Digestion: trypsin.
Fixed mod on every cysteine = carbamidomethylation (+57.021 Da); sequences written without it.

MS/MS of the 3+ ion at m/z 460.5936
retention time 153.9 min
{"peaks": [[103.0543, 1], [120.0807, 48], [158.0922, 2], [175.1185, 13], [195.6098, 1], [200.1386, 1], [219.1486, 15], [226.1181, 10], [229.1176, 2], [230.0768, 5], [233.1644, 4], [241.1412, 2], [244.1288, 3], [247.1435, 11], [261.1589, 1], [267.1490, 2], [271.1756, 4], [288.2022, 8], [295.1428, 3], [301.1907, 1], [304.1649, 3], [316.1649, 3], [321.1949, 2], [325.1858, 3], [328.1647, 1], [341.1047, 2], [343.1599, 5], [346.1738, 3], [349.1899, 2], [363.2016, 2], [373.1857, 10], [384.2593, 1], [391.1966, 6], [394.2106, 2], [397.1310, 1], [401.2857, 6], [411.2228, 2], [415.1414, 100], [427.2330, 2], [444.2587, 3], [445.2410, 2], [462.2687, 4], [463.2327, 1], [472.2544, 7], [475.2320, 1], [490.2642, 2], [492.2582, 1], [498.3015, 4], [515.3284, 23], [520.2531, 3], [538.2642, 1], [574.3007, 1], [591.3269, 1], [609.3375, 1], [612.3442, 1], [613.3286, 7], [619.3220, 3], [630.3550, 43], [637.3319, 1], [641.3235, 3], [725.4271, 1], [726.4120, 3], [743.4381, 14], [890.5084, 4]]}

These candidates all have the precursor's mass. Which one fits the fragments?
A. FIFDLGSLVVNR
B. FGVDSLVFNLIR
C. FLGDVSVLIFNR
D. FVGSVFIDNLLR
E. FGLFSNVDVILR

Option D.

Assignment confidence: 0.99
Peak annotations: 175.12 (y1), 288.20 (y2), 401.29 (y3), 515.33 (y4), 630.36 (y5), 743.44 (y6), 890.51 (y7), 247.14 (b2), 304.16 (b3), 391.20 (b4), 490.26 (b5), 637.33 (b6), 158.09 (y1-NH3), 271.18 (y2-NH3), 384.26 (y3-NH3), 498.30 (y4-NH3), 612.34 (y5-H2O), 613.33 (y5-NH3), 725.43 (y6-H2O), 726.41 (y6-NH3), 373.19 (b4-H2O), 472.25 (b5-H2O), 619.32 (b6-H2O), 219.15 (a2), 363.20 (a4), 462.27 (a5), 609.34 (a6), 226.12 (internal VGS-H2O), 229.12 (internal ID), 230.08 (internal DN), 233.16 (internal FI-CO), 244.13 (internal VGS), 261.16 (internal FI), 343.16 (internal IDN), 120.08 (Imm-F)